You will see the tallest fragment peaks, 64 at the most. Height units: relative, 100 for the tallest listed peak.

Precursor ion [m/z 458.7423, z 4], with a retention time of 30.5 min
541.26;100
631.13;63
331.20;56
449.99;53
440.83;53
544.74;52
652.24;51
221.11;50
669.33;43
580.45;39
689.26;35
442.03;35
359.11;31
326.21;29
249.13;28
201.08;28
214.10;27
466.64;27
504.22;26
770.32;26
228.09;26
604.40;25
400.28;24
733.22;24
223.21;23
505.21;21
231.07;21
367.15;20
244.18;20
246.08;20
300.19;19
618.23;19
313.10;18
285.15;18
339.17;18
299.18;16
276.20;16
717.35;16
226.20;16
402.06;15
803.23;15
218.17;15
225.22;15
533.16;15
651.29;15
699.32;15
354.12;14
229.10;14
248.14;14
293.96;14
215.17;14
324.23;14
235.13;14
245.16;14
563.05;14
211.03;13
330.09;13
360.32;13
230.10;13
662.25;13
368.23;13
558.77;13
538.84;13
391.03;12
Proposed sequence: SIFSHPNLHHVDSLTK, confident, 98%
Bond coverage: 6 of 15; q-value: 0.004; Protein's organism: Bacillus subtilis; Measured neutral mass: 1830.940 Da
Annotation: 631.13 (y11++), 544.74 (y14+++), 669.33 (b6), 201.08 (b2), 651.29 (b6-H2O), 699.32 (y12++), 248.14 (y2), 662.25 (y6)

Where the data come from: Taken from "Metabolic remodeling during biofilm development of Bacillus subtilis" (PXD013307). The sample is from Bacillus subtilis subsp. subtilis NCIB 3610 = ATCC 6051 = DSM 10. The digesting enzyme was trypsin. The method of fragmentation was HCD. Fragment masses are of low resolution, good to about 0.5 m/z.